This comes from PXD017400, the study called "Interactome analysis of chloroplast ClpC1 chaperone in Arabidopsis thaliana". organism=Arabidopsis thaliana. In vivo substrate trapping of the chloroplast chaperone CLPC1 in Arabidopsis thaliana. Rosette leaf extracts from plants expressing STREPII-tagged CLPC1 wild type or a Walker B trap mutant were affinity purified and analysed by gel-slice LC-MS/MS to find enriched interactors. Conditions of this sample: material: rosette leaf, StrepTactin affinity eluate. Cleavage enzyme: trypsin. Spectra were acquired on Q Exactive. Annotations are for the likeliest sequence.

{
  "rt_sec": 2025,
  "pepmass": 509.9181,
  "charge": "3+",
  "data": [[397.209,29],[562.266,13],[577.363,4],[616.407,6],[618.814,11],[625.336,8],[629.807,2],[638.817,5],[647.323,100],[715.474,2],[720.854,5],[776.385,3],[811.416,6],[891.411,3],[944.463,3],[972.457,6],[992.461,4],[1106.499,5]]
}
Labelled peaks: y5++ 397.209; y8++ 562.266; y9++ 618.814; y10-NH3++ 638.817; y10++ 647.323; y11++ 720.854; y5-NH3 776.385; y6-NH3 891.411; y7-NH3 992.461; y8-NH3 1106.499
Best candidate: SFGLNTDWREFR
Certainty: fairly confident
Chemical formula: C69H98N20O20; Calculated monoisotopic mass: 1526.7266 Da; Matched intensity: 83%; Bonds covered: 5 of 11; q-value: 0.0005; Residues whose order the peaks leave open: N5-D7, W8-R12